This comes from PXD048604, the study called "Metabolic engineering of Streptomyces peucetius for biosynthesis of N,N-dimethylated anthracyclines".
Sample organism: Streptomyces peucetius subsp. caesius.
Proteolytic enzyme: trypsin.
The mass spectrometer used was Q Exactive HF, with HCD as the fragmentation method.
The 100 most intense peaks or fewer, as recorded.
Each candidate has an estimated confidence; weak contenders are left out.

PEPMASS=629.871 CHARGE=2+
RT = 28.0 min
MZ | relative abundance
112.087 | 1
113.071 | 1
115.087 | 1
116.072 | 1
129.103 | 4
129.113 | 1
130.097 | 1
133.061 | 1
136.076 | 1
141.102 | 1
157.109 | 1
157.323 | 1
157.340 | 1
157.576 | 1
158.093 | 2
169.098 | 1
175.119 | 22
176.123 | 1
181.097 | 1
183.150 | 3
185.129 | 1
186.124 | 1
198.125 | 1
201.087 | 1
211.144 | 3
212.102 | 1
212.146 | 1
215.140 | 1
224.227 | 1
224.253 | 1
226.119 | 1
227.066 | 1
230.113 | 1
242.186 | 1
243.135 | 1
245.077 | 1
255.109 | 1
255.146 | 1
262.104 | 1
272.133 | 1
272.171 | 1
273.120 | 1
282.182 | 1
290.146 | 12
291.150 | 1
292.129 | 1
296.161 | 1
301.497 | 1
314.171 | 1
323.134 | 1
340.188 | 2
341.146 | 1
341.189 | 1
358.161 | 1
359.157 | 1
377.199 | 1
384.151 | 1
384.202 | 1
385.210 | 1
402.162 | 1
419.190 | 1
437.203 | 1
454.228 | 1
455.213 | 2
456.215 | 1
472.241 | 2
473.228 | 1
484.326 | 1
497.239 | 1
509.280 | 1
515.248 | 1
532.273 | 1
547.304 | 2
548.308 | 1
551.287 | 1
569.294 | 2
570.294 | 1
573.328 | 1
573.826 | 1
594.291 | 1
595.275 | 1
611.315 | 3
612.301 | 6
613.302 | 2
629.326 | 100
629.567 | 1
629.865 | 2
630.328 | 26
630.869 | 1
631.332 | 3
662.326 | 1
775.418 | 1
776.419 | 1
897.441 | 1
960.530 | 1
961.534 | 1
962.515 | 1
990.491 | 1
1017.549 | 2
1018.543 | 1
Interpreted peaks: 175.119 is y1 +R; 377.199 is y3 +AM; 547.304 is y5 +GI; 662.326 is y6 +D; 775.418 is y7 +L; 960.530 is y8 +K(cam); 1017.549 is y9 +G; 509.280 is y9²⁺; 573.328 is y10²⁺ +K; 242.186 is b2 +LK; 484.326 is b4 +GK(cam); 157.109 is y1-H2O; 158.093 is y1-NH3; 282.182 is b3-NH3; 629.865 is prec²⁺; 112.087 is imm R-NH3; 129.113 is imm R; 176.123 is y1 13C; 548.308 is y5 13C; 573.826 is y10²⁺ 13C; 776.419 is y7 13C; 961.534 is y8 13C
Top candidate: LKGK(cam)LDGIAMR
Chance of being right: 90%
Competing matches: none close
Modifications: carbamidomethylation on K4; Calculated monoisotopic mass: 1257.7227 Da; Explained intensity: 17%; Bonds covered: 8 of 10; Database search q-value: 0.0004; Residues the ladder does not order: G7-I8, A9-M10